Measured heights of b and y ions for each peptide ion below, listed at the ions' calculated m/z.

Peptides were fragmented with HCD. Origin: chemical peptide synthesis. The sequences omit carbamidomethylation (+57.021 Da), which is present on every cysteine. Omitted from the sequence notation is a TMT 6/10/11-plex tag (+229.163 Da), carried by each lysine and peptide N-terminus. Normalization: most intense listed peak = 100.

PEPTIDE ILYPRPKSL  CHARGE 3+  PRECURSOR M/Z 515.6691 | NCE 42
132.102(4) = y1
219.134(7) = y2
337.226(5) = y4 2+
343.254(62) = b1
436.781(20) = b5 2+
456.338(100) = b2
463.803(13) = y6 2+
545.335(16) = y7 2+
576.392(10) = y3
601.877(27) = y8 2+
619.402(59) = b3
673.445(66) = y4
716.454(2) = b4
872.556(1) = b5
926.598(6) = y6
969.608(2) = b6
1089.662(4) = y7
1202.746(4) = y8

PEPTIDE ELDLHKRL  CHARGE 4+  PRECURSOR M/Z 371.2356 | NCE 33
132.102(1) = y1
261.511(29) = y4 3+
288.203(3) = y2
299.206(11) = y5 3+
323.234(27) = y3 2+
359.213(54) = b1
375.243(1) = y7 3+
391.764(100) = y4 2+
448.306(25) = y5 2+
472.297(21) = b2
505.819(21) = y6 2+
562.361(5) = y7 2+
587.324(62) = b3
700.408(4) = b4

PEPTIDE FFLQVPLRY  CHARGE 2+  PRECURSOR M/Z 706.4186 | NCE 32
182.081(2) = y1
338.182(6) = y2
377.239(54) = b1
524.307(44) = b2
548.319(42) = y4
615.882(56) = b8 2+
637.391(39) = b3
647.388(20) = y5
765.450(100) = b4
775.446(26) = y6
864.518(98) = b5
888.530(29) = y7
1035.599(52) = y8
1074.655(10) = b7

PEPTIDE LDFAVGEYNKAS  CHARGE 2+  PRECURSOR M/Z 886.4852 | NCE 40
343.254(32) = b1
458.281(100) = b2
534.345(11) = y3
605.350(39) = b3
648.388(23) = y4
676.387(47) = b4
775.455(16) = b5
798.445(4) = b10 2+
811.451(12) = y5
832.477(11) = b6
940.494(2) = y6
961.519(10) = b7
997.515(11) = y7
1096.584(8) = y8
1124.583(2) = b8
1167.621(3) = y9
1238.625(4) = b9
1429.716(3) = y11

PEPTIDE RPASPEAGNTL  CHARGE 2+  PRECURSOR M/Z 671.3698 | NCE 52
132.102(47) = y1
233.150(36) = y2
369.727(19) = b5 2+
386.271(92) = b1
434.248(100) = b6 2+
469.766(19) = b7 2+
483.324(8) = b2
498.277(15) = b8 2+
554.361(9) = b3
555.299(3) = b9 2+
641.393(13) = b4
738.446(3) = b5
867.489(23) = b6
938.526(5) = b7
995.547(6) = b8

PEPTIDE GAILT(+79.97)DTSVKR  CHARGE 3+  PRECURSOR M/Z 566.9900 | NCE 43
175.119(31) = y1
266.692(2) = y2 2+
287.192(9) = b1
316.226(2) = y3 2+
358.229(32) = b2
359.742(4) = y4 2+
410.266(100) = y5 2+
467.780(6) = y6 2+
471.313(30) = b3
584.397(8) = b4
762.926(2) = b10 2+
819.525(3) = y5
934.552(2) = y6

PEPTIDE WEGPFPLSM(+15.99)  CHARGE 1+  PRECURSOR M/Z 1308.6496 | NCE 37
166.053(2) = y1
253.085(14) = y2
366.169(3) = y3
416.250(59) = b1
463.222(18) = y4
545.292(100) = b2
602.314(63) = b3
610.291(1) = y5
699.366(18) = b4
846.435(81) = b5
943.488(8) = b6
1056.572(16) = b7
1143.604(5) = b8

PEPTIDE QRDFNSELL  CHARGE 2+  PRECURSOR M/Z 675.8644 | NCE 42
132.102(33) = y1
245.186(33) = y2
358.229(33) = b1
374.229(1) = y3
388.716(12) = b4 2+
445.738(61) = b5 2+
489.254(61) = b6 2+
514.330(12) = b2
553.775(100) = b7 2+
610.317(7) = b8 2+
629.357(16) = b3
776.425(6) = b4
890.468(12) = b5
977.500(9) = b6
993.500(1) = y8
1106.543(20) = b7

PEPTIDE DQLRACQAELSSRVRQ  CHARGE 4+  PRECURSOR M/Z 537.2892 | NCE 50
147.076(20) = y1
279.677(1) = y4 2+
303.178(10) = y2
323.193(2) = y5 2+
345.197(89) = b1
366.709(2) = y6 2+
371.724(31) = b4 2+
402.246(14) = y3
407.243(13) = b5 2+
423.251(10) = y7 2+
473.256(100) = b2
487.258(42) = b6 2+
523.291(10) = y9 2+
551.287(50) = b7 2+
558.347(10) = y4
558.634(4) = y14 3+
582.304(2) = b13 3+
586.340(22) = b3
586.806(17) = b8 2+
587.320(41) = y10 2+
601.320(5) = y15 3+
615.326(2) = b14 3+
651.327(15) = b9 2+
667.336(3) = y11 2+
702.854(2) = y12 2+
707.869(1) = b10 2+
901.476(1) = y15 2+
973.509(2) = b6
1101.567(2) = b7
1301.647(1) = b9

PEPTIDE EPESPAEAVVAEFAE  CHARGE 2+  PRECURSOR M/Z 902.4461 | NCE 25
148.060(14) = y1
219.098(14) = y2
359.213(24) = b1
366.166(48) = y3
495.209(19) = y4
566.246(19) = y5
585.308(10) = b3
665.314(14) = y6
672.340(29) = b4
840.430(10) = b6
969.473(19) = b7
1040.510(52) = b8
1139.578(100) = b9
1238.647(57) = b10
1309.684(29) = b11
1438.726(19) = b12

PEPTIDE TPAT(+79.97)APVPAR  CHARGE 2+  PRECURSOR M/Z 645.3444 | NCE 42
175.119(66) = y1
246.156(1) = y2
270.169(3) = y5 2+
331.218(100) = b1
343.209(33) = y3
442.277(3) = y4
499.308(7) = b3
539.330(38) = y5
610.367(27) = y6